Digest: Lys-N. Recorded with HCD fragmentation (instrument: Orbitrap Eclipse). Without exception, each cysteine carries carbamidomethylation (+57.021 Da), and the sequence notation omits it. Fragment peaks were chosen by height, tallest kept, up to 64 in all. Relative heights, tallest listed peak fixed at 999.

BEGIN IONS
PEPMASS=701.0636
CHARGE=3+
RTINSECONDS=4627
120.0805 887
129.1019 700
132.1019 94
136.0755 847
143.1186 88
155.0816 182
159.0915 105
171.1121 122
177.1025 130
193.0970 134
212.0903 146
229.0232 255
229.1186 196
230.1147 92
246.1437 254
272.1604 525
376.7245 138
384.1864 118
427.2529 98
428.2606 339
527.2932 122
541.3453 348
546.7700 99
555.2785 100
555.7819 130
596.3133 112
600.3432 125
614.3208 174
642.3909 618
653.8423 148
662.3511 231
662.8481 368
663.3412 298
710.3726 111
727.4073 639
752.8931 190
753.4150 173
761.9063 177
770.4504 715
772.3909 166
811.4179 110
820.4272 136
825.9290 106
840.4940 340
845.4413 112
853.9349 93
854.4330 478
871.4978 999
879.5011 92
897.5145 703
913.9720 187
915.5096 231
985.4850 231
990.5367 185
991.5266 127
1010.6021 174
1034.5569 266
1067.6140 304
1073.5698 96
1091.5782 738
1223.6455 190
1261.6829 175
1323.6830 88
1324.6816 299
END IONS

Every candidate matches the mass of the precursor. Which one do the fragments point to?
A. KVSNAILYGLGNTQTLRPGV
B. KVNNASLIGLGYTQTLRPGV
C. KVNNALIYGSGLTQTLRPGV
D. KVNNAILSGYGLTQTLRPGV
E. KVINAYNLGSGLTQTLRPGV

KVNNASLIGLGYTQTLRPGV, labeled B.

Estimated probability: 0.99
Peak labels:
| m/z | ion |
|---|---|
| 272.1604 | y3 |
| 428.2606 | y4 |
| 541.3453 | y5 |
| 642.3909 | y6 |
| 770.4504 | y7 |
| 871.4978 | y8 |
| 1034.5569 | y9 |
| 1091.5782 | y10 |
| 1261.6829 | y12 |
| 527.2932 | b5 |
| 614.3208 | b6 |
| 727.4073 | b7 |
| 840.4940 | b8 |
| 897.5145 | b9 |
| 1010.6021 | b10 |
| 1067.6140 | b11 |
| 915.5096 | b17^2 |
| 753.4150 | y7-NH3 |
| 376.7245 | y7-H2O^2 |
| 427.2529 | y8-H2O^2 |
| 1073.5698 | y10-H2O |
| 596.3133 | b6-H2O |
| 710.3726 | b7-NH3 |
| 879.5011 | b9-H2O |
| 143.1186 | int. IG-CO |
| 155.0816 | int. PG |
| 171.1121 | int. IG |
| 230.1147 | int. TQ |
| 136.0755 | Y immonium |